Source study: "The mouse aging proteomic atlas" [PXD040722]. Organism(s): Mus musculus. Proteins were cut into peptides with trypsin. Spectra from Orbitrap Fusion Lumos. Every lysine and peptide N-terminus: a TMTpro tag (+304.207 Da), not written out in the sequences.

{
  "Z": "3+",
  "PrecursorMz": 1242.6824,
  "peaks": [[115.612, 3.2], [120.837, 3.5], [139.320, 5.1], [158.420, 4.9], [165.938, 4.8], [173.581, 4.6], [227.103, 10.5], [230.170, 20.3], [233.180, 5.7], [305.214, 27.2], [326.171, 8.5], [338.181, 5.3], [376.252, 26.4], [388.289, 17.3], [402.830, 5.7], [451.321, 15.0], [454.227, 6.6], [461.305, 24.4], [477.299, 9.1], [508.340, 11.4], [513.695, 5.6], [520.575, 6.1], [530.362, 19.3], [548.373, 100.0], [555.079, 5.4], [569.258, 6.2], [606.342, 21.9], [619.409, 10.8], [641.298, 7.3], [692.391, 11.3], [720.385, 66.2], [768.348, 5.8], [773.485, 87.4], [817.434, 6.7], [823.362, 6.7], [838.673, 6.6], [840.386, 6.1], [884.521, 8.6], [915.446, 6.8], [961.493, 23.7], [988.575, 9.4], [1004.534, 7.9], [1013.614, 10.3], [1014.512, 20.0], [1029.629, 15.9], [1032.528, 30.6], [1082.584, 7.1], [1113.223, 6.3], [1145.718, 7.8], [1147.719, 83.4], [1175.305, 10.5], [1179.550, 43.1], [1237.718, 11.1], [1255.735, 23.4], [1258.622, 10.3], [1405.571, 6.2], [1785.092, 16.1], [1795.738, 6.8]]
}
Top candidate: ATENPGSAPEVQDAQAAPKPGLSQPGAPK
P(correct): 99%
Molecular formula: C144[13C]21H268N38[15N]6O52; Mass error: +1.3 ppm; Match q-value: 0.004; Observed mass: 3725.025 Da
Peak assignments:
internal PE: 227.103
tag ion: 305.214
internal PEV: 326.171
b1: 376.252
y1: 451.321
internal PEVQ: 454.227
b2: 477.299
y2-18: 530.362
y2: 548.373
internal PEVQD: 569.258
b3: 606.342
y3: 619.409
a4: 692.391
b4: 720.385
y5: 773.485
b5: 817.434
y6-17: 884.521
b7: 961.493
y7: 988.575
a8: 1004.534
b8-18: 1014.512
b8: 1032.528
y10-18: 1237.718
y10: 1255.735
b10: 1258.622
y12: 1785.092